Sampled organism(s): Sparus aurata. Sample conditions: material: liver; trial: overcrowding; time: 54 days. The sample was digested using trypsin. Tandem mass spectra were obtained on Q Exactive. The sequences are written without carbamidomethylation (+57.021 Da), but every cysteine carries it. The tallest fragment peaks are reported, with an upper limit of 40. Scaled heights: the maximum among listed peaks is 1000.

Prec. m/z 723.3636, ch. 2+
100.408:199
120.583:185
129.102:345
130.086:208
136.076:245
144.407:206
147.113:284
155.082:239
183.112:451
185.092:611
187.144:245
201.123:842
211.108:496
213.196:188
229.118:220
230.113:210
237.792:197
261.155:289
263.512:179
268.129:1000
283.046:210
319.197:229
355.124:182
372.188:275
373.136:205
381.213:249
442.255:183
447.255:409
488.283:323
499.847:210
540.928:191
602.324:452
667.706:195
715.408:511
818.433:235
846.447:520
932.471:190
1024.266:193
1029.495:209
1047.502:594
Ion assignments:
- y(1) +K, 147.113
- y(3) +AT, 319.197
- y(4) +Q, 447.255
- y(8), 818.433
- y(9) +N, 932.471
- y(10) +D, 1047.502
- b(2) +(ac)-AA, 185.092
- y(1)-H2O, 129.102
- y(1)-NH3, 130.086
- y(10)-H2O, 1029.495
- b(3)-H2O, 268.129
- b(4)-H2O, 381.213
- internal-SNAV, 372.188
Call: (ac)-AATIDNSNAVQATK
Conf.: 0.99
Competing matches: none in contention
Mods: acetylation on the N-terminus | Chemical formula: C59H100N18O24 | Monoisotopic mass: 1444.7158 Da | Precursor mass error: -2.2 ppm | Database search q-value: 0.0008 | Protein match: Prefoldin subunit 3 (VBP1, A0A671VWW1) | Location: 2-15 | Taxon: Sparus aurata | Observed mass: 1444.713 Da
Probably mixed in: EVDEQMLNVQNK/2 at m/z 723.84, with b(2) 229.118, y(2) 261.155, y(4) 488.283, y(5) 602.324, y(6) 715.408, y(7) 846.447